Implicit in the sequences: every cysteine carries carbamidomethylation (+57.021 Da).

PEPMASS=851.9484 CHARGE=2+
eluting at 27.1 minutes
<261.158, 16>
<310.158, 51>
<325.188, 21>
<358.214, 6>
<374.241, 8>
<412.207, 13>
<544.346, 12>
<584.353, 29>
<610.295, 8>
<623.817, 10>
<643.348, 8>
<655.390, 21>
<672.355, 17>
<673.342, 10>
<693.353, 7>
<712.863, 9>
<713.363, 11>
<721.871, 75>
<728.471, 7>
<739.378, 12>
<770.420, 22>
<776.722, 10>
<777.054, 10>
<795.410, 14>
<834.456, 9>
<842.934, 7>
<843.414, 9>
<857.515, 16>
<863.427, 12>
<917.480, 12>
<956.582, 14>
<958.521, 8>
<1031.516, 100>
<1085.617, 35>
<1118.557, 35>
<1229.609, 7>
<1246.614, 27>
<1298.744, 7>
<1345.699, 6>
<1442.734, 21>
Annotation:
| m/z | ion |
|---|---|
| 261.158 | b2+ |
| 325.188 | int(PVQ) |
| 358.214 | b3+ |
| 584.353 | y6+ |
| 623.817 | y12++ |
| 655.390 | y7+ |
| 673.342 | y13++ |
| 712.863 | y14-H2O++ |
| 713.363 | y14-NH3++ |
| 721.871 | y14++ |
| 770.420 | y8+ |
| 795.410 | y15++ |
| 842.934 | p-H2O++ |
| 917.480 | y9+ |
| 1031.516 | y10+ |
| 1118.557 | y11+ |
| 1229.609 | y12-NH3+ |
| 1246.614 | y12+ |
| 1345.699 | y13+ |
| 1442.734 | y14+ |
Plausible peptides:
#1 LFPVQSNFDAPGAALR (possible)
#2 IFPVQSNFDAPGAALR (possible)
These differ only by I and L, which have the same mass.
Probable second peptide in the scan: TSSENVEVEALGINLK/2 at m/z 851.95, with y3+ 374.241, y5+ 544.346, y9+ 956.582, y10+ 1085.617

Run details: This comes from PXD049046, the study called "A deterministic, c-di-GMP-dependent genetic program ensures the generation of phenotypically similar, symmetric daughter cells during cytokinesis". Species sampled: Myxococcus xanthus. Sample details: material: cells; treatment: biotin 100 µM and cephalexin 35 µg/ml; time: 4 h; medium: 1% CTT liquid medium; extract: streptavidin enrichment of biotinylated proteins, on-bead tryptic digest. Protease used: trypsin. Acquired on Orbitrap Exploris 480 with HCD.